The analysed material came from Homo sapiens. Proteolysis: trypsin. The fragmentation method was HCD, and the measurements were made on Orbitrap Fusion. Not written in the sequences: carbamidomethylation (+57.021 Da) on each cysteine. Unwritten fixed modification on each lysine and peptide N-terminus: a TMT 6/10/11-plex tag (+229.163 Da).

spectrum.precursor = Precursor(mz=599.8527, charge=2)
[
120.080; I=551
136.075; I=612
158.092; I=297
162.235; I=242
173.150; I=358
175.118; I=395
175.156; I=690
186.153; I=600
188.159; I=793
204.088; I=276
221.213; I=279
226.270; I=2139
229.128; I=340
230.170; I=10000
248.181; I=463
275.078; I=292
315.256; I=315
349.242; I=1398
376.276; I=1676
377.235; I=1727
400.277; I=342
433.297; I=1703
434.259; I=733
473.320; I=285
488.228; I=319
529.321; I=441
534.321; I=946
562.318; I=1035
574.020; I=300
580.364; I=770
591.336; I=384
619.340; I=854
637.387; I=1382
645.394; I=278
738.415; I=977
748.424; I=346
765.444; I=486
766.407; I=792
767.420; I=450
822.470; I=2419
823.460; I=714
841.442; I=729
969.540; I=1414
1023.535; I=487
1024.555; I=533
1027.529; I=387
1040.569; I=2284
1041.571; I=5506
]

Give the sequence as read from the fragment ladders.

The precursor's neutral mass is 1197.691 Da, given m/z 599.8527 and charge 2+.

y series, C-terminal residue first, counted from water plus a proton (19.018):
y1 376.276: +357.258 = K(+229.16)
y2 433.297: +57.021 = G
y3 580.364: +147.067 = F
y4 637.387: +57.023 = G
y5 765.444: +128.057 = Q
y6 822.470: +57.026 = G
What is left from the last y ion to MH+: 376.23 = F with the terminal +229.16

For the b series, read from the N-terminus and start from a proton (1.007):
b1 377.235: +376.228 = F with the terminal +229.16
b2 434.259: +57.024 = G
b3 562.318: +128.059 = Q
b4 619.340: +57.022 = G
b5 766.407: +147.067 = F
(MH+ - H2O) less the final b ion: 414.28 = a gap, perhaps G + K(+229.16)

The matched peptide reads FGQGFGK and has a calculated mass of 1197.691 Da.

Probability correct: 0.99
What each peak is: 120.080 immonium F, 230.170 intact tag, 349.242 a1, 376.276 y1, 377.235 b1, 433.297 y2, 434.259 b2, 534.321 a3, 562.318 b3, 580.364 y3, 591.336 precursor-NH3^2+, 619.340 b4, 637.387 y4, 738.415 a5, 748.424 y5-NH3, 765.444 y5, 766.407 b5, 822.470 y6